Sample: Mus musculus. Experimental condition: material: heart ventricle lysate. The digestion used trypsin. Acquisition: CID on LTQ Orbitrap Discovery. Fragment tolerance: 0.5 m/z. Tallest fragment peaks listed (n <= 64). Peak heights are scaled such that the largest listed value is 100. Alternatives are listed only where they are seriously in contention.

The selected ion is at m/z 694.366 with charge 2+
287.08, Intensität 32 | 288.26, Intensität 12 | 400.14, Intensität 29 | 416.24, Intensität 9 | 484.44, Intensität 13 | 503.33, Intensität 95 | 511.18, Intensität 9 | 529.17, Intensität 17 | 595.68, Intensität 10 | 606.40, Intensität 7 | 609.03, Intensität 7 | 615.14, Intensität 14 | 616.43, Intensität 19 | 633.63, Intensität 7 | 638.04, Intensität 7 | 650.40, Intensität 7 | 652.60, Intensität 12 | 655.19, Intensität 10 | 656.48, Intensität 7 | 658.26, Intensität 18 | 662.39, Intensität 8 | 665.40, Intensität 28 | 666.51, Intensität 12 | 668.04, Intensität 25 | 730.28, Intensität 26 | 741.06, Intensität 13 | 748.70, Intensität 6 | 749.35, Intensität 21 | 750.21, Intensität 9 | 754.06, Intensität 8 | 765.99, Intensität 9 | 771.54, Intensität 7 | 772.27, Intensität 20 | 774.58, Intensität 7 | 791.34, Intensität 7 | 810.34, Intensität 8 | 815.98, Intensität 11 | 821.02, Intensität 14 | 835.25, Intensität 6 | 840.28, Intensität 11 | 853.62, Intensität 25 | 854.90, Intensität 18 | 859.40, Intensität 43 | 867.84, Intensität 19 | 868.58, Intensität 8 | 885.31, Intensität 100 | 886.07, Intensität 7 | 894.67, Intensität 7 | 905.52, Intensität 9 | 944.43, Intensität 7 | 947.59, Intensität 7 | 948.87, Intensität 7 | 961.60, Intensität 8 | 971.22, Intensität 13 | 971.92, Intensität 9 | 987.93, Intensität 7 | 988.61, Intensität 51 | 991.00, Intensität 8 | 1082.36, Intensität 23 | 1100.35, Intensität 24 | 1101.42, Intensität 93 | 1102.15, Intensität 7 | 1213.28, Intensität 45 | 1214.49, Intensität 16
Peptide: (+57.02)-TQLEENISQLR - 0.90
Chemical formula: C57H98N18O22; Monoisotopic mass: 1386.7103 Da; Explained intensity: 58%; Protein match: MICOS complex subunit Mic26 (Apoo, Q9DCZ4); Protein positions: 58-68; Measured neutral mass: 1386.717 Da
Annotation: 287.08 = b2, 400.14 = b3, 416.24 = y3, 503.33 = y4, 511.18 = b4-18, 529.17 = b4, 606.40 = y10-18^2+, 616.43 = y5, 658.26 = b5, 730.28 = y6, 772.27 = b6, 859.40 = y7, 885.31 = b7, 944.43 = a8, 988.61 = y8, 1082.36 = b9-18, 1100.35 = b9, 1101.42 = y9, 1213.28 = b10